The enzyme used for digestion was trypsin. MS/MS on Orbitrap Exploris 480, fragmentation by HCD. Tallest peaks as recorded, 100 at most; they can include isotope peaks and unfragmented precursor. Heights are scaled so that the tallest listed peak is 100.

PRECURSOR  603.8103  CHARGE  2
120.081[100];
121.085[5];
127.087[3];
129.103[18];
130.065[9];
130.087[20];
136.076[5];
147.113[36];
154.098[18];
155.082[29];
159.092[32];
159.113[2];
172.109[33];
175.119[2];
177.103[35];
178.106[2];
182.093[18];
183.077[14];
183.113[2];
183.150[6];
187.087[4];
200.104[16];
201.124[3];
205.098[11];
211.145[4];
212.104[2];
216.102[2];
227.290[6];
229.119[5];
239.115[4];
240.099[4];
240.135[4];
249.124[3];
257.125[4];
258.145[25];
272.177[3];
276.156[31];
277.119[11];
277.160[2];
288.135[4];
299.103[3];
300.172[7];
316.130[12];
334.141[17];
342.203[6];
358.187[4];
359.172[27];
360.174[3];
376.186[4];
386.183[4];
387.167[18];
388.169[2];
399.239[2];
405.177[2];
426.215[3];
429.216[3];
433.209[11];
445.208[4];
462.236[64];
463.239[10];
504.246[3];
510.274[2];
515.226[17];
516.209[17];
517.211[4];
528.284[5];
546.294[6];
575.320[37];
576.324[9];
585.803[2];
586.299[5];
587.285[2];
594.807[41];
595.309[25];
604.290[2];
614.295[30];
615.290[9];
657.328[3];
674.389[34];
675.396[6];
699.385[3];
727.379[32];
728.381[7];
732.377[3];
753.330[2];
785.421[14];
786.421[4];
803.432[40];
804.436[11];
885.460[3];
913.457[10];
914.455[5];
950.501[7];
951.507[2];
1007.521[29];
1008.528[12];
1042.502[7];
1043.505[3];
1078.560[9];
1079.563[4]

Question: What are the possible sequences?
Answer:
#1 QAGFEVIWEK, 0.99

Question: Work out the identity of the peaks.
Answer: 147.113 y1; 276.156 y2; 462.236 y3; 575.320 y4; 674.389 y5; 803.432 y6; 950.501 y7; 1007.521 y8; 1078.560 y9; 200.104 b2; 257.125 b3; 129.103 y1-H2O; 130.087 y1-NH3; 258.145 y2-H2O; 445.208 y3-NH3; 785.421 y6-H2O; 182.093 b2-H2O; 183.077 b2-NH3; 239.115 b3-H2O; 240.099 b3-NH3; 386.183 b4-H2O; 387.167 b4-NH3; 515.226 b5-H2O; 516.209 b5-NH3; 614.295 b6-H2O; 727.379 b7-H2O; 913.457 b8-H2O; 1042.502 b9-H2O; 172.109 a2; 594.807 parent-H2O++; 177.103 int GF-CO; 201.124 int EV-CO; 205.098 int GF; 229.119 int EV; 249.124 int FE-CO; 272.177 int IW-CO; 277.119 int FE; 288.135 int WE-CO; 300.172 int IW; 316.130 int WE; 334.141 int GFE; 342.203 int EVI; 376.186 int FEV; 399.239 int VIW; 405.177 int AGFE; 429.216 int IWE; 433.209 int GFEV; 528.284 int EVIW; 120.081 immonium F; 159.092 immonium W; 121.085 immonium F isotope; 178.106 int GF-CO isotope; 277.160 y2 isotope; 388.169 b4-NH3 isotope; 463.239 y3 isotope; 517.211 b5-NH3 isotope; 576.324 y4 isotope; 595.309 parent-H2O++ isotope; 675.396 y5 isotope; 728.381 b7-H2O isotope; 786.421 y6-H2O isotope; 804.436 y6 isotope; 914.455 b8-H2O isotope; 951.507 y7 isotope; 1008.528 y8 isotope; 1043.505 b9-H2O isotope; 1079.563 y9 isotope

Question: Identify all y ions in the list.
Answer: y1, y2, y3, y4, y5, y6, y7, y8 and y9.

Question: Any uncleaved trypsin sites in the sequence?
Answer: No site was missed.

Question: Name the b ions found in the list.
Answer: b2 and b3.